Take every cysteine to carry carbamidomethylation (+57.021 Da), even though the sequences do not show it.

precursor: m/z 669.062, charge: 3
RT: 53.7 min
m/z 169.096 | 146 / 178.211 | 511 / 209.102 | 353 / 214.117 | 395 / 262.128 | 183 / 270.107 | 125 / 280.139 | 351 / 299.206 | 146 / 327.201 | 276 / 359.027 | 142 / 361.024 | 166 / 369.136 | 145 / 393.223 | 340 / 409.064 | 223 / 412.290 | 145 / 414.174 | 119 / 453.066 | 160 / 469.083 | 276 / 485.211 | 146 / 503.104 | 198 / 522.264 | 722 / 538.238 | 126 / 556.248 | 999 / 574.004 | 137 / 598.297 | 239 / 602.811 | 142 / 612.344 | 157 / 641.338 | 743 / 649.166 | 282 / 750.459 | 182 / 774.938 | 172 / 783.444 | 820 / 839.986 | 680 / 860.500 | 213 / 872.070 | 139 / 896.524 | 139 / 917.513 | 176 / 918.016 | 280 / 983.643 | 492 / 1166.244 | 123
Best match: AAALLGTEASHPLLLSTLVK (tentative)
Precursor neutral mass: 2004.164 Da
Assignments:
* 214.12 = b3
* 299.21 = a4
* 327.20 = b4
* 774.94 = y15-NH3++
* 783.44 = y15++
* 839.99 = y16++
* 896.52 = y17++
* 983.64 = y9

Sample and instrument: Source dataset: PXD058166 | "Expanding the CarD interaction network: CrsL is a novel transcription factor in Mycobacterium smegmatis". The biological source of the sample is Mycolicibacterium smegmatis. Digestion of the proteins employed trypsin. Acquired on Orbitrap Fusion Lumos with HCD.